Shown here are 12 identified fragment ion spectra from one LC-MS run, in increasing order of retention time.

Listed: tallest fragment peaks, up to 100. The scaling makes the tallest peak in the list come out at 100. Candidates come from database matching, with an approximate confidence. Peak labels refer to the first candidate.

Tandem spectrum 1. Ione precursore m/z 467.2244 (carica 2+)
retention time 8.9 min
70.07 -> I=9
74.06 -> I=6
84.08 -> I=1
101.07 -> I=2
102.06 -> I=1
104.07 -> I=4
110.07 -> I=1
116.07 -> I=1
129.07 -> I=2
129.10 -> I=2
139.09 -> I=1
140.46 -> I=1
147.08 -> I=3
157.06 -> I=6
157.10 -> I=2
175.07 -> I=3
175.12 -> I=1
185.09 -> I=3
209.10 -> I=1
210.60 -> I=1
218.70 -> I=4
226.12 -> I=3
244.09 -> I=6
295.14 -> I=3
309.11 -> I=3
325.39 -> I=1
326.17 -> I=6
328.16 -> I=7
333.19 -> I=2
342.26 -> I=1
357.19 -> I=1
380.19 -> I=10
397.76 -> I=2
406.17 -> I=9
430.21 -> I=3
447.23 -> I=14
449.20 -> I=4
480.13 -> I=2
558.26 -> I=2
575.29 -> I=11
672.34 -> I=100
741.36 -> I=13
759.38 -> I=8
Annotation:
y1	175.12
y3	333.19
y4	447.23
y5	575.29
y6	672.34
y7	759.38
y7 2+	380.19
b2	175.07
y4-NH3	430.21
y5-NH3	558.26
y6-NH3 2+	328.16
y7-H2O	741.36
b2-H2O	157.06
b3-H2O	244.09
a2	147.08
SP-CO internal	157.10
SP internal	185.09
PQ internal	226.12
imm(P)	70.07
imm(T)	74.06
imm(Q)	101.07
Best match: SSSPQNTGR
Match probability: 99%
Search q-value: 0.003
Protein's organism: Homo sapiens

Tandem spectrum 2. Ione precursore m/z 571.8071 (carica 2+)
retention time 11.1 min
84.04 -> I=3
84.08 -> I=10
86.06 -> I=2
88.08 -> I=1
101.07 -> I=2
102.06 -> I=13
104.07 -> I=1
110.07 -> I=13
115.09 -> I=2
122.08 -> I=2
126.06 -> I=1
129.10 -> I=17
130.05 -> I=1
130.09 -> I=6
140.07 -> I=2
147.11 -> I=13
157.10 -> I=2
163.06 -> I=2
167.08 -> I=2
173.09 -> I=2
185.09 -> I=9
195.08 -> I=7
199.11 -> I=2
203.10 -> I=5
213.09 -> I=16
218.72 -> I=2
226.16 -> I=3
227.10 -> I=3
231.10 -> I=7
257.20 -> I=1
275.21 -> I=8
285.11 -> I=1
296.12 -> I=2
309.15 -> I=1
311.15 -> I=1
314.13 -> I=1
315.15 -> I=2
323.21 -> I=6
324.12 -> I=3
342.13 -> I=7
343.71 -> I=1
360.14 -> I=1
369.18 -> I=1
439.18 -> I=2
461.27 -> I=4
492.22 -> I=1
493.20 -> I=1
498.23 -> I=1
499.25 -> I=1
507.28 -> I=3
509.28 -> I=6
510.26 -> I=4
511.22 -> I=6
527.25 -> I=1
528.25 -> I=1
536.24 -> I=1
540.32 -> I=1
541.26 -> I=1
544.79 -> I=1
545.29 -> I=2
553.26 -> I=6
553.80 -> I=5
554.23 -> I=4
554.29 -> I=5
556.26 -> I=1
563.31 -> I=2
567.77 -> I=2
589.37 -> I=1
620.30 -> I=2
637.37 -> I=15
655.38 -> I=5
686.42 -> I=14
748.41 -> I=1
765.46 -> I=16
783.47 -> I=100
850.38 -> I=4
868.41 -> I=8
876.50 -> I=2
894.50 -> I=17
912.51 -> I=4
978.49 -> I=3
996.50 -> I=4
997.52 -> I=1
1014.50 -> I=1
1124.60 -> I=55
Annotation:
y1	147.11
y2	275.21
y4	461.27
y5	589.37
y6	686.42
y6 2+	343.71
y7	783.47
y8	912.51
y9 2+	507.28
b2	231.10
b3	360.14
b8	868.41
b9	996.50
y1-H2O	129.10
y1-NH3	130.09
y2-H2O	257.20
y7-H2O	765.46
y8-H2O	894.50
b2-H2O	213.09
b3-H2O	342.13
b4-H2O	439.18
b5-H2O	536.24
b8-H2O	850.38
b9-H2O	978.49
a1	102.06
a2	203.10
EP-CO internal	199.11
PK internal	226.16
EP internal	227.10
PPK internal	323.21
PPKGE internal	509.28
PPKGEK internal	637.37
imm(E-H2O)	84.04
imm(K-NH3)	84.08
Best match: ETEPPKGEKK
Match probability: 99%
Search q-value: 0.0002
Protein's organism: Homo sapiens

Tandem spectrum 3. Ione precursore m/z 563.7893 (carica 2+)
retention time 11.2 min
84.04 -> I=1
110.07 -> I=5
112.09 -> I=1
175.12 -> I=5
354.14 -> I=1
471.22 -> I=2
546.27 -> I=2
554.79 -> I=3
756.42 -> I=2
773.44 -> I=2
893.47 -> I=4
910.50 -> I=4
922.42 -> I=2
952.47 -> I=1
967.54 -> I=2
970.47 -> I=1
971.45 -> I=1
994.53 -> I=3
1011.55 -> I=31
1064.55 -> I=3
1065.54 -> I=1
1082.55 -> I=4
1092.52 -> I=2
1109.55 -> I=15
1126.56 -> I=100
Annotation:
y1	175.12
y7	773.44
y8	910.50
y9	1011.55
b3	354.14
b9	952.47
y7-NH3	756.42
y8-NH3	893.47
y9-NH3	994.53
p-H2O 2+	554.79
imm(Q-NH3)	84.04
imm(H)	110.07
imm(R-NH3)	112.09
Best match: DTHGQVGTRR
Match probability: 90%
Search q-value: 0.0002

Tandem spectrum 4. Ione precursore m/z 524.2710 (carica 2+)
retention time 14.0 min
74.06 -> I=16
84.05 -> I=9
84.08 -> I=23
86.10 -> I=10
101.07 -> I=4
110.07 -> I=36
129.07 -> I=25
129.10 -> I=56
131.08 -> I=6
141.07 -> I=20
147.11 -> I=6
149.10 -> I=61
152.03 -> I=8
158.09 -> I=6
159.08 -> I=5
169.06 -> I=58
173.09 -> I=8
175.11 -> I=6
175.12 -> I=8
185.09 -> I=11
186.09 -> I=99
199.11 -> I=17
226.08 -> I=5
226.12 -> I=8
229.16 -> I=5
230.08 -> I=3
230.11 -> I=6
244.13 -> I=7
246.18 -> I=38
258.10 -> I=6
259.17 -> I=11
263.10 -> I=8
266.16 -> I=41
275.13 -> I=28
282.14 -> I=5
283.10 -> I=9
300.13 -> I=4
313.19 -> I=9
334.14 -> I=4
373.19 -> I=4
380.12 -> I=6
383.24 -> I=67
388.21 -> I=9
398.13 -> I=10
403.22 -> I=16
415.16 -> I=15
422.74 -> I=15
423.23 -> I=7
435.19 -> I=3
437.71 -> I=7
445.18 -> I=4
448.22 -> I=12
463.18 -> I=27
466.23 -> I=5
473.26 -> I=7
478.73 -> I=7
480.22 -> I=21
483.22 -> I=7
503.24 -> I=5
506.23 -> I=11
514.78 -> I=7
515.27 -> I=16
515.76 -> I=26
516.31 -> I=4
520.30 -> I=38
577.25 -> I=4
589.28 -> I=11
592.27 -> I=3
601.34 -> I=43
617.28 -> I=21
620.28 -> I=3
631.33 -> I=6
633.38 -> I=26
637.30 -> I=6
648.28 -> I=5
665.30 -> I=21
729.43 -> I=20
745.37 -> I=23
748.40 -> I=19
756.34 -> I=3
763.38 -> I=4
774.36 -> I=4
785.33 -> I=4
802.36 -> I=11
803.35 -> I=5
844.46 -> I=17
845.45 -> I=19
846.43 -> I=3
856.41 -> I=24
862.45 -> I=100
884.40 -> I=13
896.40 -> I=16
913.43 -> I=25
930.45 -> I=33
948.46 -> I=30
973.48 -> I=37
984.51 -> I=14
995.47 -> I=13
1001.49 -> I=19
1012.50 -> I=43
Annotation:
y2	246.18
y3	383.24
y4	520.30
y5	633.38
y6	748.40
y7	862.45
b2	186.09
b4	415.16
b6	665.30
b7	802.36
b8	930.45
y2-NH3	229.16
y8-NH3	973.48
b2-NH3	169.06
b3-NH3	283.10
b4-NH3	398.13
b6-NH3	648.28
b7-NH3	785.33
b8-NH3	913.43
a2	158.09
a6	637.30
a7	774.36
ND internal	230.08
HK internal	266.16
HH internal	275.13
IHH internal	388.21
HHK internal	403.22
NDIH internal	480.22
DIHH internal	503.24
imm(Q-NH3)	84.05
imm(K-NH3)	84.08
imm(L/I)	86.10
imm(Q)	101.07
imm(H)	110.07
Best match: GQNDIHHKV
Match probability: 99%
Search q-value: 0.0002
Protein's organism: Homo sapiens

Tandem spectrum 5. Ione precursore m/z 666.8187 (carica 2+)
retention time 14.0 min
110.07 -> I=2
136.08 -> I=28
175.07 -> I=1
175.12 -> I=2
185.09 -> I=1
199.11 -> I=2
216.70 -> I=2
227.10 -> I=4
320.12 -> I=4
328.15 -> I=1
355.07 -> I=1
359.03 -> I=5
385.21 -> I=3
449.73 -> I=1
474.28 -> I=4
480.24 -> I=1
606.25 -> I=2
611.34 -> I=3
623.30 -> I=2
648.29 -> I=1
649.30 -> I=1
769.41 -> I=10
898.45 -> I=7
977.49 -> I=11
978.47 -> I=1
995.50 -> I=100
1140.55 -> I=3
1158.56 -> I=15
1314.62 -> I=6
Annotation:
y1	175.12
y4	474.28
y5	611.34
y7	769.41
y7 2+	385.21
y8	898.45
y8 2+	449.73
y9	995.50
y10	1158.56
y11 2+	623.30
b2	175.07
y9-H2O	977.49
y9-NH3	978.47
y10-H2O	1140.55
b3-H2O	320.12
PE-CO internal	199.11
PE internal	227.10
PET internal	328.15
imm(H)	110.07
imm(Y)	136.08
Best match: SSYPETGHGKNR
Match probability: 99%
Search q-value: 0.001
Protein's organism: Homo sapiens

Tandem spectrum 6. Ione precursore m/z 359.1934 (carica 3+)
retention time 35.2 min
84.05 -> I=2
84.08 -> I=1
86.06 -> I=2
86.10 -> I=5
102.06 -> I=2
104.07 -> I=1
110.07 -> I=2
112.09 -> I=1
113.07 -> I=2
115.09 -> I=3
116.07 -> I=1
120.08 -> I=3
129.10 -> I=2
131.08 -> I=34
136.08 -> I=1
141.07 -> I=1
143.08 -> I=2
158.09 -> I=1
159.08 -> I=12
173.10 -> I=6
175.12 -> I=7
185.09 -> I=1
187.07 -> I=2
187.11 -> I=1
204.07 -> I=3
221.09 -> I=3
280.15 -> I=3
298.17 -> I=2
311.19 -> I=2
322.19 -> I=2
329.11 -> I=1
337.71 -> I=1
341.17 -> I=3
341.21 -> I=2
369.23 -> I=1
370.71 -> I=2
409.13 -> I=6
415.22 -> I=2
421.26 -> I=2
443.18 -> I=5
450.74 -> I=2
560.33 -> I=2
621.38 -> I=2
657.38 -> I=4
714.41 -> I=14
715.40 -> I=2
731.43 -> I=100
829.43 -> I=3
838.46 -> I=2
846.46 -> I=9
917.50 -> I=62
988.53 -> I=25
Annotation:
y1	175.12
y2	322.19
y3	421.26
y5 2+	337.71
y6	731.43
y7	846.46
y8	917.50
y9	988.53
b2	159.08
y1-NH3	158.09
y4-NH3	560.33
y5-NH3	657.38
y6-NH3	714.41
y7-NH3	829.43
y7-NH3 2+	415.22
y8-NH3 2+	450.74
b2-H2O	141.07
a2	131.08
AA-CO internal	115.09
AA internal	143.08
AD internal	187.07
imm(R-NH3)	112.09
imm(F)	120.08
Best match: SAADGPRVFR
Match probability: 99%
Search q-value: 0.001
Protein's organism: Homo sapiens

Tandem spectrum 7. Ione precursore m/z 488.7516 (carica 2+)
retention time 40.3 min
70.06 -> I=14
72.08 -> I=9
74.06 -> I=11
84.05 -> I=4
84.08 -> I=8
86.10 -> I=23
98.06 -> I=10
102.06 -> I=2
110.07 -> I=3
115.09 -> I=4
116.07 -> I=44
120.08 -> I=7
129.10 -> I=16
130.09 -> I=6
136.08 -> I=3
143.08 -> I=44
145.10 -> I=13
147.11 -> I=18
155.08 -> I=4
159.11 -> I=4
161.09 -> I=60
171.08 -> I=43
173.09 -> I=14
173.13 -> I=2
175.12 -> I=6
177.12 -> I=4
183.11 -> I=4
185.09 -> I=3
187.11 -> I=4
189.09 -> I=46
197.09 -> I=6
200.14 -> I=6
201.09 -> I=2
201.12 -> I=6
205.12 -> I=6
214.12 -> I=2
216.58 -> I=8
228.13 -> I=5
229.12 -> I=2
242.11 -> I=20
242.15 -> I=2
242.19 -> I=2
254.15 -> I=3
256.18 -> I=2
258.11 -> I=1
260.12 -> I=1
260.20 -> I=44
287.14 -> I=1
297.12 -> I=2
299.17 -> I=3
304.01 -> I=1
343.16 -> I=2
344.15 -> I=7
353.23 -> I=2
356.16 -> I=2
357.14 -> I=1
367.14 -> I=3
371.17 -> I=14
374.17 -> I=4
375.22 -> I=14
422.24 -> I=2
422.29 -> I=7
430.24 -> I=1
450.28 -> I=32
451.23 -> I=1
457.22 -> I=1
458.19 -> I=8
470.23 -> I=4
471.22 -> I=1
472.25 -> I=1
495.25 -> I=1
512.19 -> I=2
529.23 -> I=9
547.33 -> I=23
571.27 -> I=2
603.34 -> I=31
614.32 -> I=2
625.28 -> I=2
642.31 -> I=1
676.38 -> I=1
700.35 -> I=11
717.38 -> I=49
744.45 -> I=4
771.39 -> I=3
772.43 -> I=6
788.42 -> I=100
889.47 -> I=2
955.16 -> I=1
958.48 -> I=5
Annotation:
y1	147.11
y2	260.20
y3	375.22
y5	603.34
y6	717.38
y7	788.42
b2	189.09
b3	260.12
b4	374.17
y1-H2O	129.10
y1-NH3	130.09
y2-H2O	242.19
y4-H2O	472.25
y6-NH3	700.35
y7-NH3	771.39
b2-H2O	171.08
b3-H2O	242.11
b4-H2O	356.16
b4-NH3	357.14
a2	161.09
TA-CO internal	145.10
TA-H2O internal	155.08
TA internal	173.09
NI-CO internal	200.14
ID-CO internal	201.12
NI internal	228.13
ID internal	229.12
TAN internal	287.14
ANI internal	299.17
NID internal	343.16
IDD internal	344.15
NIDD internal	458.19
imm(T)	74.06
imm(K-NH3)	84.08
imm(L/I)	86.10
Best match: STANIDDLK
Match probability: 99%
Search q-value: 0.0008
Protein's organism: Homo sapiens

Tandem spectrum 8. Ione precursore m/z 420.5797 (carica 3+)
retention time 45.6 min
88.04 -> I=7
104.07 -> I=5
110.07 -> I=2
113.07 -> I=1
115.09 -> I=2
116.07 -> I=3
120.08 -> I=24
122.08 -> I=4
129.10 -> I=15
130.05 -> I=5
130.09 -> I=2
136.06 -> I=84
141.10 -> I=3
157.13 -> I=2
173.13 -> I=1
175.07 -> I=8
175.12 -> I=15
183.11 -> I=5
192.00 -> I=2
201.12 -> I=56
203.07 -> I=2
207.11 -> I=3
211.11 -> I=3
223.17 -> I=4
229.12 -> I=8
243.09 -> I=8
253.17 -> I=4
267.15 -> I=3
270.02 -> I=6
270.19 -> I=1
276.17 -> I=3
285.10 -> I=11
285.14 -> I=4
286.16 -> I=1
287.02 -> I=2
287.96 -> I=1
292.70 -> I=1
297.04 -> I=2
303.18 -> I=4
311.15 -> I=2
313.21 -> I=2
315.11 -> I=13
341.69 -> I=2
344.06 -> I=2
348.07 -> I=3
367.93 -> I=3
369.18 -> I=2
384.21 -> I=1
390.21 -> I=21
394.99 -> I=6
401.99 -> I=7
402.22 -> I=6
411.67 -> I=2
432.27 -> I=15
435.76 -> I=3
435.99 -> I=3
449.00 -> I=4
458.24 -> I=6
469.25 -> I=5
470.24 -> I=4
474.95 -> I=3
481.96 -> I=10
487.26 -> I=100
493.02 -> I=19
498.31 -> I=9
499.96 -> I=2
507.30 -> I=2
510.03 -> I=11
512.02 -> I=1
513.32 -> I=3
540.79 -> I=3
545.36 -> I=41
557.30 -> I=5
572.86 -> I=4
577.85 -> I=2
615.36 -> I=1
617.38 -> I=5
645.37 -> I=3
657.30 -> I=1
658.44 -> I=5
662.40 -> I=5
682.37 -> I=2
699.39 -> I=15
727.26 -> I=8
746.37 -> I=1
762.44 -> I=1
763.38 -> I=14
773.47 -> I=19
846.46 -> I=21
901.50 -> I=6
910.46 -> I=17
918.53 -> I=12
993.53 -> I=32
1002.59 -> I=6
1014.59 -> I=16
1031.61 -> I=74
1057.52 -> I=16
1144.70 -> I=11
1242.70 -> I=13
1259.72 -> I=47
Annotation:
y1	175.12
y2	303.18
y3	390.21
y4	487.26
y5	615.36
y7	918.53
y8	1031.61
y9	1144.70
y9 2+	572.86
b2	229.12
b4	498.31
b5	645.37
b6	773.47
b7 2+	435.76
y2-NH3	286.16
y4-H2O	469.25
y4-NH3	470.24
y7-NH3	901.50
y8-NH3	1014.59
y8-H2O 2+	507.30
b2-H2O	211.11
a1	88.04
a2	201.12
a5	617.38
p	1259.72
IR internal	270.19
FK internal	276.17
RFK internal	432.27
IRFK internal	545.36
imm(F)	120.08
Best match: DLIRFKPSQR
Match probability: 99%
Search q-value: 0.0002
Protein's organism: Homo sapiens

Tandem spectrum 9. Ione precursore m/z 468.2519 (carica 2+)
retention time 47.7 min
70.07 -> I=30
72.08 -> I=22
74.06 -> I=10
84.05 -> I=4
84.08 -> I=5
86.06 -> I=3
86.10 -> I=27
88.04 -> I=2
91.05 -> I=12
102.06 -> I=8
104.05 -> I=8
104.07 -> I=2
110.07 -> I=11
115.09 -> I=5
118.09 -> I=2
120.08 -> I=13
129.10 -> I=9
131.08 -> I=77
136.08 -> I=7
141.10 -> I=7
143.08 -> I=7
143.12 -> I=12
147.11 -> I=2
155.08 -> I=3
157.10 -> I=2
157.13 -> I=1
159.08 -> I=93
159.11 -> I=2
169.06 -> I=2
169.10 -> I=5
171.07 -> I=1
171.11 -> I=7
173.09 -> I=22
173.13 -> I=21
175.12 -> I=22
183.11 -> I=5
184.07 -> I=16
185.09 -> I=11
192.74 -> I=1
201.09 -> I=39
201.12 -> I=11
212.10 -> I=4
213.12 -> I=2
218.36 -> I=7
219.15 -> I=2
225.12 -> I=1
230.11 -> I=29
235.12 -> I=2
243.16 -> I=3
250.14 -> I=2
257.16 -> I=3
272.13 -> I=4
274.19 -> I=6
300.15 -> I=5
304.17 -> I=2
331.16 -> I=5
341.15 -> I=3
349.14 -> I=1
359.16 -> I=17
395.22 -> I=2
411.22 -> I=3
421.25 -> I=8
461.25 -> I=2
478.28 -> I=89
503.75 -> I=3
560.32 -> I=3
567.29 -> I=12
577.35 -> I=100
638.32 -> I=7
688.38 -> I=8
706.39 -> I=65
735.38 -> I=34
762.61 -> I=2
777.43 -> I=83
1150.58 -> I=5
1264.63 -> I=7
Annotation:
y1	175.12
y2	274.19
y3	421.25
y4	478.28
y5	577.35
y6	706.39
y7	777.43
b2	159.08
b3	230.11
b4	359.16
y2-NH3	257.16
y4-NH3	461.25
y5-NH3	560.32
y6-H2O	688.38
b3-H2O	212.10
b4-H2O	341.15
a2	131.08
a4	331.16
AA-CO internal	115.09
VG-CO internal	129.10
AA internal	143.08
VG internal	157.10
AE-CO internal	173.09
AE internal	201.09
AAE internal	272.13
AEV internal	300.15
VGF internal	304.17
imm(V)	72.08
imm(E-H2O)	84.05
imm(E)	102.06
imm(F)	120.08
Best match: SAAEVGFVR
Match probability: 99%
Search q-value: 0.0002
Protein's organism: Homo sapiens

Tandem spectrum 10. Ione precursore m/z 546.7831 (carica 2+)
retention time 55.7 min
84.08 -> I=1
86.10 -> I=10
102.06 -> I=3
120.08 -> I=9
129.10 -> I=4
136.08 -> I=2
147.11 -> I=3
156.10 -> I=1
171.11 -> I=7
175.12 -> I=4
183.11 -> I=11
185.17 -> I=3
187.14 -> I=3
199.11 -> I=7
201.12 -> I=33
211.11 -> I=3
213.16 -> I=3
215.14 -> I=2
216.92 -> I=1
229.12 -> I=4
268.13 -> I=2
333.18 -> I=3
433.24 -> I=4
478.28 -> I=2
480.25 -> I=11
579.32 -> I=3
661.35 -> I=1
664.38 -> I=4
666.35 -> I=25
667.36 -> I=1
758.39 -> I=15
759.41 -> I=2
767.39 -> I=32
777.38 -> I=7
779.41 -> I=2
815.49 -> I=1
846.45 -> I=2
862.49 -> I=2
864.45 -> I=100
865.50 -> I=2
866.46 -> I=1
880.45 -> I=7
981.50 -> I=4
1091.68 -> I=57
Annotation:
y1	147.11
y3	333.18
y4	480.25
y5	579.32
y6	666.35
y7	767.39
y8	864.45
b2	229.12
y1-H2O	129.10
b2-H2O	211.11
a1	102.06
a2	201.12
PT-CO internal	171.11
PT internal	199.11
imm(K-NH3)	84.08
imm(F)	120.08
Best match: EVPTSVFGEK
Match probability: 99%
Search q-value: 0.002
Protein's organism: Homo sapiens

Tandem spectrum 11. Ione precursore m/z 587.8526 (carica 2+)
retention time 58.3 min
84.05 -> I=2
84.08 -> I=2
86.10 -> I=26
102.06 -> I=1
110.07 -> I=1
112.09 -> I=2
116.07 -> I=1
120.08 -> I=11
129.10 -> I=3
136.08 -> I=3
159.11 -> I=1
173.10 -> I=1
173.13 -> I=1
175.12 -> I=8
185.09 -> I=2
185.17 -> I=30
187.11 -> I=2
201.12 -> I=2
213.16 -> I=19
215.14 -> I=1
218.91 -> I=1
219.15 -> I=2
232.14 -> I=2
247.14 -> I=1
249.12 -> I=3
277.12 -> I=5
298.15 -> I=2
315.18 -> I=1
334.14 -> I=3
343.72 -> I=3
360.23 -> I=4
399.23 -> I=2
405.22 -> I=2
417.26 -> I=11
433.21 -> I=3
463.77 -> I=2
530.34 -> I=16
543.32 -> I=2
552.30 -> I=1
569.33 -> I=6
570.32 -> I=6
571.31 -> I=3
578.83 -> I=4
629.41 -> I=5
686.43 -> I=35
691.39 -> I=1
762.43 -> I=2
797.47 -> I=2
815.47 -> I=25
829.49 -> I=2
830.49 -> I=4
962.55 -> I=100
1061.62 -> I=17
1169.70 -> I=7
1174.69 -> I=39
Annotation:
y1	175.12
y2	232.14
y4	417.26
y5	530.34
y6	629.41
y7	686.43
y7 2+	343.72
y9	962.55
y10	1061.62
b2	213.16
b3	360.23
b8	815.47
y8-H2O	797.47
y8-H2O 2+	399.23
b9-NH3 2+	463.77
a2	185.17
VF-CO internal	219.15
VF internal	247.14
FE-CO internal	249.12
FE internal	277.12
FEG internal	334.14
VFEG internal	433.21
imm(E-H2O)	84.05
imm(K-NH3)	84.08
imm(L/I)	86.10
imm(E)	102.06
imm(R-NH3)	112.09
imm(F)	120.08
Best match: IVFEGVIGKGR
Match probability: 99%
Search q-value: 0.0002
Protein's organism: Homo sapiens

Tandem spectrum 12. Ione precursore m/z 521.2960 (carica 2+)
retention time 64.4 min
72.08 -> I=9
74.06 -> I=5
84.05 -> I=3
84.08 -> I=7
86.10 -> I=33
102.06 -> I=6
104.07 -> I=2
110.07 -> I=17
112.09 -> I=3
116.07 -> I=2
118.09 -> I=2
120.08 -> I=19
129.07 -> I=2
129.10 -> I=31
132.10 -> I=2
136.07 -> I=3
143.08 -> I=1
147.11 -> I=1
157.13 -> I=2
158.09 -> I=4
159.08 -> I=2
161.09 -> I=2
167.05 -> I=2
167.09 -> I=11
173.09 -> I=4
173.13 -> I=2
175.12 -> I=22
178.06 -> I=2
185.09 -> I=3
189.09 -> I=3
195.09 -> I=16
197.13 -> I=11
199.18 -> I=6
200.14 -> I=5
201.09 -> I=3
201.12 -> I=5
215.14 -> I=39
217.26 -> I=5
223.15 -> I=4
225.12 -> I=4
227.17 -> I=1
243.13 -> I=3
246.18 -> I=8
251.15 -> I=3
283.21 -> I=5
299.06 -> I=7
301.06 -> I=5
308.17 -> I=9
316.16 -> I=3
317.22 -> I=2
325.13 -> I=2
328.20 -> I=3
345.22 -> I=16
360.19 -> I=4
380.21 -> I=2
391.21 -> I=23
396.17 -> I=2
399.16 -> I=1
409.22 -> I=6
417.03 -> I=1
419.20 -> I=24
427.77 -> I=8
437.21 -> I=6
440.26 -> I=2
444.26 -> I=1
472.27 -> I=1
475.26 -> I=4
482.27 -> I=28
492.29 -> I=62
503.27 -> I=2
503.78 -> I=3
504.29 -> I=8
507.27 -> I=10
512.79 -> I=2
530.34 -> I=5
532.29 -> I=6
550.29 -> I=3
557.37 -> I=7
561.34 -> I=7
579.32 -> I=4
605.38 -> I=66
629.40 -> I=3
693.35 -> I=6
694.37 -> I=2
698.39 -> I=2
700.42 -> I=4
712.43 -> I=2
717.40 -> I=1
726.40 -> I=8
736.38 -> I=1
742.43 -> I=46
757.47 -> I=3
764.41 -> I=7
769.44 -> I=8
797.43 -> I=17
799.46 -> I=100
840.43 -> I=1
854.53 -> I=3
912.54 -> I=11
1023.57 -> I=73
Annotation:
y1	175.12
y3	345.22
y4	492.29
y5	605.38
y6	742.43
y7	799.46
y8	912.54
b2	243.13
b4	437.21
b5	550.29
y1-NH3	158.09
y3-NH3	328.20
b2-H2O	225.12
b4-H2O	419.20
b5-H2O	532.29
b7-H2O	736.38
a1	102.06
a2	215.14
a4	409.22
GH-CO internal	167.09
GH internal	195.09
HI-CO internal	223.15
HI internal	251.15
IGH internal	308.17
imm(E-H2O)	84.05
imm(L/I)	86.10
imm(H)	110.07
imm(R-NH3)	112.09
imm(F)	120.08
Best match: EIGHIFGLR
Match probability: 99%
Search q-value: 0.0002
Protein's organism: Homo sapiens

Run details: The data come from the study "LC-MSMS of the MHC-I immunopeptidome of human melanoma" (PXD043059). In terms of species, the sample is from Homo sapiens. Conditions of this sample: extract: MHC class I immunoprecipitated peptides. No protease was added before measurement. Data were collected on orbitrap.